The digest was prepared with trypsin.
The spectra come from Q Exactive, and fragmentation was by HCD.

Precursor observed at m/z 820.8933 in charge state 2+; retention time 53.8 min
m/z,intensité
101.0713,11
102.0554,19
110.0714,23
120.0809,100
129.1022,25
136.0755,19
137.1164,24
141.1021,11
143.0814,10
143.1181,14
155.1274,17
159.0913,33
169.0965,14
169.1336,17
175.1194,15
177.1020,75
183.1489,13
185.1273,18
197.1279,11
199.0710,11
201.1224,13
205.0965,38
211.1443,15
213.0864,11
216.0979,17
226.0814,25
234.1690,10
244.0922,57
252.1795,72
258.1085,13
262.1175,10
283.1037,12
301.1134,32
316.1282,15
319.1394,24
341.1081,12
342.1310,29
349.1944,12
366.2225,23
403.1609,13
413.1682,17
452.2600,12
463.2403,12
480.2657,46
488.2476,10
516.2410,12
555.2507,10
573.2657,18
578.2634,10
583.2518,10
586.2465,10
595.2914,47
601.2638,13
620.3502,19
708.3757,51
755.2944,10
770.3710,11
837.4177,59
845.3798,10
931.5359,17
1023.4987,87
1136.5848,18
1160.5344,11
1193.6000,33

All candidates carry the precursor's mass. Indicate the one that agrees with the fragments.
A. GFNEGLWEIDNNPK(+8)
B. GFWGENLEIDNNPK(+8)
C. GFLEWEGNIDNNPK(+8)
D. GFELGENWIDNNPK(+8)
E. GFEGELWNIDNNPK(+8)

A, that is, GFNEGLWEIDNNPK(+8). Ion matches (b and y): 12 for A, 9 for B, 7 for C, 7 for D and 7 for E.

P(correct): 0.99
Fragment ions: 155.1274 y1; 252.1795 y2; 366.2225 y3; 480.2657 y4; 595.2914 y5; 708.3757 y6; 837.4177 y7; 1023.4987 y8; 1136.5848 y9; 1193.6000 y10; 205.0965 b2; 319.1394 b3; 137.1164 y1-H2O; 234.1690 y2-H2O; 349.1944 y3-NH3; 463.2403 y4-NH3; 578.2634 y5-NH3; 601.2638 b6-NH3; 177.1020 a2; 216.0979 internal-NE-CO; 226.0814 internal-NE-H2O; 244.0922 internal-NE; 262.1175 internal-FN; 283.1037 internal-NEG-H2O; 301.1134 internal-NEG; 316.1282 internal-WE; 102.0554 immonium E; 120.0809 immonium F; 159.0913 immonium W